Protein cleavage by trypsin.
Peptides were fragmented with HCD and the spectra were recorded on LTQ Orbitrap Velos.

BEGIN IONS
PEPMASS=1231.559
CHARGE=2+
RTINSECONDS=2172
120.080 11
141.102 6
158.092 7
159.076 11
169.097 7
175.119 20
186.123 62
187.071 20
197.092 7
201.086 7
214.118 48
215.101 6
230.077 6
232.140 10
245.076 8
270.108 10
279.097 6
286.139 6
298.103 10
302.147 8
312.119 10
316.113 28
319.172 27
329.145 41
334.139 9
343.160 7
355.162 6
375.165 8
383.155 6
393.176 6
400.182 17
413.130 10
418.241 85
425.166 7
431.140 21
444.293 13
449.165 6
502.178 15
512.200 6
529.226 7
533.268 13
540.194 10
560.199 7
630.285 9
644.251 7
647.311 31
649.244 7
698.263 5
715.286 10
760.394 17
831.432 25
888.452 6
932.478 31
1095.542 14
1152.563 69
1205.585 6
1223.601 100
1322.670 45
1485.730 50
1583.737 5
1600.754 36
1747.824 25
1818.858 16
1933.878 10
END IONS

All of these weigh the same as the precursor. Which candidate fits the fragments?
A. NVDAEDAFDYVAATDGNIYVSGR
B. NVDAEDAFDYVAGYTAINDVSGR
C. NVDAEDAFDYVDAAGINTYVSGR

Option B, NVDAEDAFDYVAGYTAINDVSGR.

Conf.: near certain, 99%
Peak annotations: 120.080 immonium F | 158.092 y1-NH3 | 159.076 int(DA-CO) | 175.119 y1 | 186.123 a2 | 187.071 int(DA) | 197.092 b2-NH3 | 201.086 int(AE) | 214.118 b2 | 215.101 int(VD) | 230.077 int(ND) | 232.140 y2 | 245.076 int(ED) | 279.097 int(DY) | 286.139 int(VDA) | 298.103 int(DAE-H2O) | 302.147 y3-NH3 | 312.119 b3-NH3 | 316.113 int(DAE) | 319.172 y3 | 329.145 b3 | 334.139 int(DAF) | 343.160 int(IND) | 383.155 b4-NH3 | 393.176 int(AGYT) | 400.182 b4 | 418.241 y4 | 431.140 int(DAED) | 449.165 int(DAFD) | 512.200 b5-NH3 | 529.226 b5 | 533.268 y5 | 630.285 y6-NH3 | 644.251 b6 | 647.311 y6 | 698.263 b7-NH3 | 715.286 b7 | 760.394 y7 | 831.432 y8 | 932.478 y9 | 1095.542 y10 | 1152.563 y11 | 1205.585 y12-H2O | 1223.601 y12 | 1322.670 y13 | 1485.730 y14 | 1583.737 y15-NH3 | 1600.754 y15 | 1747.824 y16 | 1818.858 y17 | 1933.878 y18